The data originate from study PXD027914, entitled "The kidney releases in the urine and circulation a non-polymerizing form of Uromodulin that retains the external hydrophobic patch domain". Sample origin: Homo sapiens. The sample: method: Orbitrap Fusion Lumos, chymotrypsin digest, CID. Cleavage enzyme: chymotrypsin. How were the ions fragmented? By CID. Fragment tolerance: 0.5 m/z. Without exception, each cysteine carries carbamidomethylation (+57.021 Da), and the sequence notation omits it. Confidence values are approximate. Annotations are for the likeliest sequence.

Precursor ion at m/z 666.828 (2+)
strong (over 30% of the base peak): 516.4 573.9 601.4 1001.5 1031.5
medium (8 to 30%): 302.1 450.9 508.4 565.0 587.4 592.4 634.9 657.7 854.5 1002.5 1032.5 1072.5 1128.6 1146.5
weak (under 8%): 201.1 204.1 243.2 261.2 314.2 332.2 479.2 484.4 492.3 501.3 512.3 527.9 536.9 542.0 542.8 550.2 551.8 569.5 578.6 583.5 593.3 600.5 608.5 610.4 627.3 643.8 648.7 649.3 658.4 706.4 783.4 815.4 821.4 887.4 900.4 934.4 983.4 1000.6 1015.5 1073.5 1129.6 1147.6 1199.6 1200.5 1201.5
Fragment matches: {"y2-H2O+": 243.2, "y2+": 261.2, "b3+": 302.1, "y3-H2O+": 314.2, "y3+": 332.2, "y4+": 479.2, "a5+": 484.4, "b5+": 512.3, "y9++": 516.4, "y5+": 550.2, "y10-H2O++": 565.0, "y10++": 573.9, "b11-H2O++": 592.4, "b11++": 601.4, "b6+": 627.3, "precursor-H2O++": 657.7, "y6+": 706.4, "b7+": 783.4, "y7+": 821.4, "b8+": 854.5, "y8+": 934.4, "b9-H2O+": 983.4, "b9+": 1001.5, "b9+ iso1": 1002.5, "y9+": 1031.5, "y9+ iso1": 1032.5, "b10+": 1072.5, "b10+ iso1": 1073.5, "y10-H2O+": 1128.6, "y10+": 1146.5, "y10+ iso1": 1147.6}
Interpretation: SVDPLDRAM[Oxidation]AEL
Assignment confidence: 99%
Close rivals: none
PTMs: oxidation on M9
Calculated monoisotopic mass: 1331.6391 Da
Explained intensity: 73%
Cleavages seen: 10 of 11
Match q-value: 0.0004
Species: Homo sapiens
Order taken from the database: S1-V2